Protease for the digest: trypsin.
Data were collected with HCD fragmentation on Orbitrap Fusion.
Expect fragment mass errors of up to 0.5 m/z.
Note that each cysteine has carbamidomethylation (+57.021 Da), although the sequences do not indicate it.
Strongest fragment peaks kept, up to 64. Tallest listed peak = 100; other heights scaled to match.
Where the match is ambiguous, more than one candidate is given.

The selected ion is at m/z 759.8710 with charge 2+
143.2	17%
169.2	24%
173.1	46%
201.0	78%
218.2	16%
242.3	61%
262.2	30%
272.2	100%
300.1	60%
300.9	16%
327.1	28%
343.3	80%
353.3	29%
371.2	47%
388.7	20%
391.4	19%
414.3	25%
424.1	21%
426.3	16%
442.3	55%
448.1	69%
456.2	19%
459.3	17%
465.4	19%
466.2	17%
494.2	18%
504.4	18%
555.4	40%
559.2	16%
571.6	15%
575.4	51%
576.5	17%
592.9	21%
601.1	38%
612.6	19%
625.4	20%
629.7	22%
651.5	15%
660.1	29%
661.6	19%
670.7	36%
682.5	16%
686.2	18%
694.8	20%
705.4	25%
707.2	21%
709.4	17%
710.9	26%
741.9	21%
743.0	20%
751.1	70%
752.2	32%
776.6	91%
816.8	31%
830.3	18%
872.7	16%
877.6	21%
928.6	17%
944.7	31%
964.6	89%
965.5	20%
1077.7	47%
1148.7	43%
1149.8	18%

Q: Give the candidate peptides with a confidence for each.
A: AEVAALSTAEQGESR - 0.99

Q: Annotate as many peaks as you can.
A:
a2 173.1
b2 201.0
y2 262.2
a3 272.2
b3 300.1
b4-H2O 353.3
b4 371.2
y7++ 388.7
y3 391.4
a5 414.3
b5 442.3
y4 448.1
b6 555.4
y5-NH3 559.2
y13++ 660.1
y6 705.4
precursor-H2O++ 751.1
y7 776.6
y8 877.6
y9 964.6
y9 iso1 965.5
y10 1077.7
y11 1148.7
y11 iso1 1149.8

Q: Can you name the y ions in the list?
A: y2, y3, y4, y6, y7, y8, y9, y10, y11 and y13.